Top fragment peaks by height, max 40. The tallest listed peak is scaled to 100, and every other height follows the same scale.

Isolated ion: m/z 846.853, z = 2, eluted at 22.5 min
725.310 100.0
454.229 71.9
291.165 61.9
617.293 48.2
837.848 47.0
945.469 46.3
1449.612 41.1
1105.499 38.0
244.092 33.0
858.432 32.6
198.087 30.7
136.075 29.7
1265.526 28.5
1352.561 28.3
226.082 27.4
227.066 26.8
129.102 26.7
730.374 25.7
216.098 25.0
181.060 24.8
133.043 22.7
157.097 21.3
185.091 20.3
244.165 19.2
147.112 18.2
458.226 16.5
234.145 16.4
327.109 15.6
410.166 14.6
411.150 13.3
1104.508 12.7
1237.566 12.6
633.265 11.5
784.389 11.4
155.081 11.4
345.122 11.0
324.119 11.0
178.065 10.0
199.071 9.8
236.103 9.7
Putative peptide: QDPSC[Carbamidomethyl]C[Carbamidomethyl]SGALYYGSK - 99%
Monoisotopic mass: 1691.6920 Da; Backbone bonds with an ion: 12 of 14; From protein: Inter-alpha-trypsin inhibitor heavy chain H2 (ITIH2, P19823); Protein's organism: Homo sapiens; Residues the ladder does not order: Q1-D2, G8-A9
Annotation: 129.102: y1-H2O, 133.043: imm(C(cam)), 136.075: imm(Y), 147.112: y1, 157.097: internal PS-CO, 185.091: internal PS, 216.098: a2, 226.082: b2-H2O, 227.066: b2-NH3, 234.145: y2, 244.092: b2, 291.165: y3, 324.119: b3-NH3, 327.109: internal PSC[Carbamidomethyl]-H2O, 345.122: internal PSC[Carbamidomethyl], 410.166: b4-H2O, 411.150: b4-NH3, 454.229: y4, 617.293: y5, 633.265: y11(2+), 725.310: y13(2+), 730.374: y6, 784.389: y7-NH3, 837.848: precursor-H2O(2+), 858.432: y8, 945.469: y9, 1105.499: y10, 1265.526: y11, 1352.561: y12, 1449.612: y13

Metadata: The biological material was derived from Homo sapiens. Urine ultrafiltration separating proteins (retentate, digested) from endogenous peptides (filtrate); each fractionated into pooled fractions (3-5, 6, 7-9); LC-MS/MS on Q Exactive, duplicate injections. Sample conditions: material: urine; clinical group: healthy; extract: protein fraction (ultrafiltration retentate, digested); fraction: fraction 3-5; method: LC-MS/MS, Q Exactive. Tandem mass spectra were obtained by HCD.